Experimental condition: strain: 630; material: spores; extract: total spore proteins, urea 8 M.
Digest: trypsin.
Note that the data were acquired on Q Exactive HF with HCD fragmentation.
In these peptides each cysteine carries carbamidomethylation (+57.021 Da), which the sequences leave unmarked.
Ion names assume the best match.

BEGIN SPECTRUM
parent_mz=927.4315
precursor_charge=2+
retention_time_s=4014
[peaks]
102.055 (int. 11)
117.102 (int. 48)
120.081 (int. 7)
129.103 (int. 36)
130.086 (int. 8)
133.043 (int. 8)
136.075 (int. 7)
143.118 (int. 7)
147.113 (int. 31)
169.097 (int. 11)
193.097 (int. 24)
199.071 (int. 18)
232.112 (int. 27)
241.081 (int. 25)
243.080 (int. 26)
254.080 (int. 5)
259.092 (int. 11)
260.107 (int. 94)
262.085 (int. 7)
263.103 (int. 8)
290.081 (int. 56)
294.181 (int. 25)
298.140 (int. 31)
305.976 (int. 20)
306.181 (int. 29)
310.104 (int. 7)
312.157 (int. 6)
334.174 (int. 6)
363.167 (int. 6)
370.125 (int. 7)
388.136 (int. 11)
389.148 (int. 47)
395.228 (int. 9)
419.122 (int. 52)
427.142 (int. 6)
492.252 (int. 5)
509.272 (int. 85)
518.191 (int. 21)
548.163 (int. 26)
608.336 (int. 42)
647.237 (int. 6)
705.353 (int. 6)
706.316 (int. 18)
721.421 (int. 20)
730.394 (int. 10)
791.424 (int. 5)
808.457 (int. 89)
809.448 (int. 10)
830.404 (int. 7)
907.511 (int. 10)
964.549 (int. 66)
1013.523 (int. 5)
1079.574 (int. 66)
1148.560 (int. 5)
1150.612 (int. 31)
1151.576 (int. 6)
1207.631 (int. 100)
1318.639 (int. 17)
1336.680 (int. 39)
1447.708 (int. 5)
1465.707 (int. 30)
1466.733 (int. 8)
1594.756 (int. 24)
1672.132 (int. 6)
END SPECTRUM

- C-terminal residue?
  K (lysine).

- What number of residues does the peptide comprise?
  A total of 17 residues.

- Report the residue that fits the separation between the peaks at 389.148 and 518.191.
  For a gap of 129.043, the match is glutamate (E), with residue mass 129.043.

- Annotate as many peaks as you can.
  {"147.113": "y1 +K", "294.181": "y2 +F", "395.228": "y3 +T", "509.272": "y4 +N", "608.336": "y5 +V", "721.421": "y6 +L", "808.457": "y7 +S", "964.549": "y9 +GV", "1079.574": "y10 +D", "1150.612": "y11 +A", "1207.631": "y12 +G", "1336.680": "y13 +E", "1465.707": "y14 +E", "1594.756": "y15 +E", "260.107": "b2 +VC", "389.148": "b3 +E", "518.191": "b4 +E", "647.237": "b5 +E", "129.103": "y1-H2O", "130.086": "y1-NH3", "791.424": "y7-NH3", "1447.708": "y14-H2O", "232.112": "a2", "241.081": "int EE-H2O", "259.092": "int EE", "262.085": "int CE-CO", "290.081": "int CE", "363.167": "int NTF", "370.125": "int EEE-H2O", "388.136": "int EEE", "419.122": "int CEE", "548.163": "int CEEE", "102.055": "immonium E", "120.081": "immonium F", "133.043": "immonium C(cam)"}

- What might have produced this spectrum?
  1. VCEEEGADGVSLVNTFK (confidence 99%)

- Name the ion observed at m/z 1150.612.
  Identity of m/z 1150.612: y11 - the last 11 residues (ADGVSLVNTFK), charge 1+.

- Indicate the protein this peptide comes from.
  Dihydroorotate dehydrogenase B (NAD(+)), catalytic subunit (pyrD, Q18CS6), residues 178 to 194.